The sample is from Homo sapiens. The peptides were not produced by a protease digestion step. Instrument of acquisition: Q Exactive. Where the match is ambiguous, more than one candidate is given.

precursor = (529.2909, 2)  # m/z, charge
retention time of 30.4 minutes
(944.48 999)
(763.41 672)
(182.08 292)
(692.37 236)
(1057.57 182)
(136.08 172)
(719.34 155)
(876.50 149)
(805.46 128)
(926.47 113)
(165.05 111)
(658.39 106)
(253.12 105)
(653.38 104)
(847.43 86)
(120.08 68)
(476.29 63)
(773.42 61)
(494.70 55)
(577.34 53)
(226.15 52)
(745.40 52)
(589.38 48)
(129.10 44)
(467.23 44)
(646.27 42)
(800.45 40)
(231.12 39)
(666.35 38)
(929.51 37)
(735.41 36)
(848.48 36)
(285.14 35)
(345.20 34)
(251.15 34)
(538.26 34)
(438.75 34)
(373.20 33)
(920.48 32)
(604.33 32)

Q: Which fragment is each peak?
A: {"182.08": "y1", "253.12": "y2", "719.34": "y6", "847.43": "y7", "944.48": "y8", "476.29": "b4", "589.38": "b5", "805.46": "b7", "876.50": "b8", "438.75": "b8^2", "926.47": "y8-18", "1057.57": "parent", "226.15": "internal PK", "251.15": "internal HL", "467.23": "internal HLTD", "577.34": "internal PKHLT", "692.37": "internal PKHLTD", "136.08": "Y immonium"}

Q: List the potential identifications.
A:
* IPKHLTDAY (prob. 0.99)